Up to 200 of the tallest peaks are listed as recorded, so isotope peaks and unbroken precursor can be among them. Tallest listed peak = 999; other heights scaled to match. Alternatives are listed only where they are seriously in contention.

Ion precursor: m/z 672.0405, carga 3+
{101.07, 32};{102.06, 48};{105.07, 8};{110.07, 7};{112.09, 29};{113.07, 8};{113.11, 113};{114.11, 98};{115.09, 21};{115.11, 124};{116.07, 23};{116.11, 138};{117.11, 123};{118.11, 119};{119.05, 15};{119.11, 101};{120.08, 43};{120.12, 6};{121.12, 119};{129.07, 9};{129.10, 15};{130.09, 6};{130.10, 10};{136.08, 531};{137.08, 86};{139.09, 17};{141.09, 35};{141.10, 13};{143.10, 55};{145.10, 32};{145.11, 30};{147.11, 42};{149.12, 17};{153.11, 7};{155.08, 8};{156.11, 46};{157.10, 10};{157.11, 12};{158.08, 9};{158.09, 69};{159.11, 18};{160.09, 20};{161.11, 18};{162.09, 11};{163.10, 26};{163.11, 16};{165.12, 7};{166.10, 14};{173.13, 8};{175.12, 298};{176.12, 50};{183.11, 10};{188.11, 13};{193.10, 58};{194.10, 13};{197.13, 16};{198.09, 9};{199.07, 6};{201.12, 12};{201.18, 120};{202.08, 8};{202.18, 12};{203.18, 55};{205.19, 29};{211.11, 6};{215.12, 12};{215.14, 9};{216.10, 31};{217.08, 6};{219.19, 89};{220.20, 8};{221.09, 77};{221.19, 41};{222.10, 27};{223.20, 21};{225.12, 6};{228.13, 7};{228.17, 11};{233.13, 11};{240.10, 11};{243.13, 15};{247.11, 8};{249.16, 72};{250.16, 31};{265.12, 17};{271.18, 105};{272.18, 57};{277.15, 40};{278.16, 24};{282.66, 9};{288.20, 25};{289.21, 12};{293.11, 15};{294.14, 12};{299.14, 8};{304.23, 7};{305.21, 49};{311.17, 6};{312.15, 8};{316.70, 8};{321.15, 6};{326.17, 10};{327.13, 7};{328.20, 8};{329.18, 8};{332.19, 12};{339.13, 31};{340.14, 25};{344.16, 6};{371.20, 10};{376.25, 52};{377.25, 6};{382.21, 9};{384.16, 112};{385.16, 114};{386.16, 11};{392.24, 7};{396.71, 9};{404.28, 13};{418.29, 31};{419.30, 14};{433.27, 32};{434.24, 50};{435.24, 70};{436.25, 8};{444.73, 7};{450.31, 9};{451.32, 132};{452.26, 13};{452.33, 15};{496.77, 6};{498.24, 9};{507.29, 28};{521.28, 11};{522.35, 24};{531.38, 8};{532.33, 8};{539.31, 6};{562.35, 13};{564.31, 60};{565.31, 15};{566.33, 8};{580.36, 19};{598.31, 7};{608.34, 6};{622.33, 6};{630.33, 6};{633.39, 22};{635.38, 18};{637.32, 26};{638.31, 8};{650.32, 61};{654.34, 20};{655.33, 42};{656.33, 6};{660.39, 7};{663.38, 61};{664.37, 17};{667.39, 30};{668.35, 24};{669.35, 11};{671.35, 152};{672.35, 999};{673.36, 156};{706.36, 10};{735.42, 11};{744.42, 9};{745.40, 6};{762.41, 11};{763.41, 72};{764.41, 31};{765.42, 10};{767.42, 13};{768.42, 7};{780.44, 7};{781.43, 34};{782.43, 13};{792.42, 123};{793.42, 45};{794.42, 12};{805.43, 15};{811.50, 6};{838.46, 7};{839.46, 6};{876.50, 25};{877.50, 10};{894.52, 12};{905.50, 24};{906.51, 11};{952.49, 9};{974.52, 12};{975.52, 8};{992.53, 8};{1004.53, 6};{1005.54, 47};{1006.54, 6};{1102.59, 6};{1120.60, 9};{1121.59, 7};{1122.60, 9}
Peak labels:
y1 +K(itraq8)	451.32
y2 +E	580.36
y3 +S	667.39
y4 +N	781.43
y5 +L	894.52
b1 +(itraq8)-A	376.25
b2 +M	507.29
b3 +G	564.31
b4 +V	663.38
b5 +E	792.42
b6 +I	905.50
b7 +S	992.53
y2-H2O	562.35
y5-H2O	876.50
b7-H2O	974.52
b8-H2O	1102.59
a4	635.38
immonium Q	101.07
immonium E	102.06
intact tag	305.21
tag reporter	113.11
tag reporter	114.11
tag reporter	115.11
tag reporter	116.11
tag reporter	117.11
tag reporter	118.11
tag reporter	119.11
tag reporter	120.12
tag reporter	121.12
b1 13C	377.25
b3 13C	565.31
b4 13C	664.37
y4 13C	782.43
b5 13C	793.42
b5 13C2	794.42
y5-H2O 13C	877.50
b6 13C	906.51
b7-H2O 13C	975.52
Best match: (itraq8)-AMGVEISQLNSEK(itraq8) (confidence 99%)
Mods: an iTRAQ 8-plex tag on the N-terminus and an iTRAQ 8-plex tag on K13; Error: -1.5 ppm; Share of listed intensity explained: 25%; Cleavages seen: 12 of 12; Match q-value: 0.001; Protein: 3-phosphoshikimate 1-carboxyvinyltransferase (aroA, B0JV25); Position in protein: 72-84; Organism: Microcystis aeruginosa; Measured neutral mass: 2013.100 Da

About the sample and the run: Taxon: Microcystis aeruginosa. Conditions of this sample: strain: FACHB-905; material: cells; medium: BG-11 with varied phosphorus; time: 7 days; mixed conditions: phosphorus 5.4 mg/L (2 replicates), 0.054 mg/L (3 replicates), 0 mg/L (3 replicates); fraction: SCX fraction 6. Digestion: trypsin. MS/MS on Q Exactive HF, fragmentation by HCD.